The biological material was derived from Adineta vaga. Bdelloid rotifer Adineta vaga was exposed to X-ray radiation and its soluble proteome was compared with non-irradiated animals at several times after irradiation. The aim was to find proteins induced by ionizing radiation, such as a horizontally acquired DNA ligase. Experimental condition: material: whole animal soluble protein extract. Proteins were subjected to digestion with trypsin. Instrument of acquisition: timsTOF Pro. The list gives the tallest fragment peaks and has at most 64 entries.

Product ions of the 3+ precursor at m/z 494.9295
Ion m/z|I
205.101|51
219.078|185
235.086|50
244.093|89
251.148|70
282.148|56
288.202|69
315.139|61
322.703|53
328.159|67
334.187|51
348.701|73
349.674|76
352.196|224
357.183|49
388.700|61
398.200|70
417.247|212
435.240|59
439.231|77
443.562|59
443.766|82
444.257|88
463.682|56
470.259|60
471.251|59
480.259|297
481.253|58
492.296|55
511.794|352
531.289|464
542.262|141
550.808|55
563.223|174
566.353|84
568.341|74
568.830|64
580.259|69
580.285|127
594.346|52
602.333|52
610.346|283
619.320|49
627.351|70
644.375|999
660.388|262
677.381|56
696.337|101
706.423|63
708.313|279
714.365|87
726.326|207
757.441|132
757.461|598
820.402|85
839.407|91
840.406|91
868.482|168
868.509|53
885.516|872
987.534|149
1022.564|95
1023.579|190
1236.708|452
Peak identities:
219.078	a2
244.093	internal NE
251.148	internal IH
288.202	y2
334.187	internal TIH-H2O
352.196	internal TIH
417.247	y3
470.259	internal ILNE
480.259	internal TIHQ
492.296	internal IHQI
511.794	y8²⁺
531.289	y4
568.341	y9²⁺
580.259	b5-H2O
610.346	y10-NH3²⁺
627.351	y5-NH3
644.375	y5
708.313	b6-H2O
726.326	b6
757.461	y6
839.407	b7
840.406	b7 M+1
868.482	y7-NH3
885.516	y7
1022.564	y8
1236.708	y10
Sequence: DMTIHQILNEIR (prob. 99%)
Modifications: none | Precursor error: +0.4 ppm | Explained intensity: 67% | Cleavages seen: 9 of 11 | Observed mass: 1481.767 Da | Stretches of unproven order: D1-M2, I11-R12